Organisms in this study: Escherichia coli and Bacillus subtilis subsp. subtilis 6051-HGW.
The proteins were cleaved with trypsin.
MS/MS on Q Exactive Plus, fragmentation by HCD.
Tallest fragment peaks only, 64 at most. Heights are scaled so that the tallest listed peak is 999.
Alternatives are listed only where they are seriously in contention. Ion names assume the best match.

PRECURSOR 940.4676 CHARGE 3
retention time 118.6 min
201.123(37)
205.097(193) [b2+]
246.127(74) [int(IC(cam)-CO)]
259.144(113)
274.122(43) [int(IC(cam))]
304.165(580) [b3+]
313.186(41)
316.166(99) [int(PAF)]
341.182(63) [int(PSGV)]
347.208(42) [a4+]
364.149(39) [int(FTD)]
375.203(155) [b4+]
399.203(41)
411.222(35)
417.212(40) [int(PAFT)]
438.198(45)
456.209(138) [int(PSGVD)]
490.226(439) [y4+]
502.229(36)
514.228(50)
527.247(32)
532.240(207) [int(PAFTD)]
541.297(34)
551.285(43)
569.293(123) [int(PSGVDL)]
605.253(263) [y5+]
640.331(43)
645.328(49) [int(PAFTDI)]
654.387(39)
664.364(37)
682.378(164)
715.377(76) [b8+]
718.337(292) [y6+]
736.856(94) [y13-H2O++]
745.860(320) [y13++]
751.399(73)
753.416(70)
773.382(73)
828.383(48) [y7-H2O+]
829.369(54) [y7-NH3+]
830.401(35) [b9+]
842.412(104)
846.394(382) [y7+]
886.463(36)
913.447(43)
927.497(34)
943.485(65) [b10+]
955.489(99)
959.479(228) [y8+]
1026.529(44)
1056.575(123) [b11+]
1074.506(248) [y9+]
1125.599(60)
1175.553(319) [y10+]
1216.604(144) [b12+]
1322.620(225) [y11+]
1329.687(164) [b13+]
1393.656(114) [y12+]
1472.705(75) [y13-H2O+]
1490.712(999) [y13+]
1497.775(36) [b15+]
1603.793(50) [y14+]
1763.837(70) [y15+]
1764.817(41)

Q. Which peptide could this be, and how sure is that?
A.
#1 GFVAPSGVDLIC(cam)IPAFTDIQIDGEER, 99%

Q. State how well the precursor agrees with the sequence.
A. Taking 940.4689 as the calculated m/z, the error equals -1.3 ppm.